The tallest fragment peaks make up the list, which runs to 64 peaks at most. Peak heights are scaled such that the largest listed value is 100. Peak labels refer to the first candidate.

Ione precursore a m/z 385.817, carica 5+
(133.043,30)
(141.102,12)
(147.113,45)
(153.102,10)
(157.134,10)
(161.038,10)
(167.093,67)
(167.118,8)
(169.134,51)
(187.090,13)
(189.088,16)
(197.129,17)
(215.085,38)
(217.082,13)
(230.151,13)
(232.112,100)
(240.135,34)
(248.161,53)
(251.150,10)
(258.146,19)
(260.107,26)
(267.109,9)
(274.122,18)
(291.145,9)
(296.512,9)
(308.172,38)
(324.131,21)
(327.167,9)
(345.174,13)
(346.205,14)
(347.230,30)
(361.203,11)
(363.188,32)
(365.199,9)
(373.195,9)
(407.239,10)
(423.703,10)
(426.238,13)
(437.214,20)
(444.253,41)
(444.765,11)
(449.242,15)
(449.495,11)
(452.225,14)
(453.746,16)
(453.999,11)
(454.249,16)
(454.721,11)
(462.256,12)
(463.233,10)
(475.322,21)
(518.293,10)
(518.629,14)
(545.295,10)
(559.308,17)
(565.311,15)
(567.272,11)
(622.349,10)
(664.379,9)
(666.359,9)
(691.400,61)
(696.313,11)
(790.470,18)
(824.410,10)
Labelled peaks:
- 133.043: imm. C(cam)
- 147.113: y1
- 230.151: y2-H2O
- 248.161: y2
- 274.122: b2
- 296.512: y8+++
- 327.167: SEK-H2O internal
- 345.174: SEK internal
- 346.205: y6++
- 347.230: y3
- 373.195: b3
- 407.239: VLH(+57.02) internal
- 437.214: LH(+57.02)E internal
- 452.225: H(+57.02)EK internal
- 475.322: y4
- 518.293: y13+++
- 518.629: y13+++ isotope
- 565.311: LH(+57.02)EK internal
- 567.272: C(+57.02)VLH(+57.02) internal
- 691.400: y6
- 790.470: y7
Ranked matches:
1. LC(+57.02)VLH(+57.02)EKTPVSEKVTK | 0.45
2. LC(+57.02)VLHEK(+57.02)TPVSEKVTK | 0.15
3. LC(+57.02)VLHE(+57.02)KTPVSEKVTK | 0.10
Precursor neutral mass: 1924.049 Da

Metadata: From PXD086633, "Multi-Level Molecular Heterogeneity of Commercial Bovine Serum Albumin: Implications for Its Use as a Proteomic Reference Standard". The sample was obtained from Bos taurus. Denatured in 6 M guanidine-HCl with DTT, alkylated with iodoacetamide, desalted, trypsin digested overnight (50:1), C18 desalted; 1 pmol analysed by nanoflow LC-MS/MS on a Q Exactive. Proteolysis was carried out with trypsin. These are HCD spectra acquired on Q Exactive.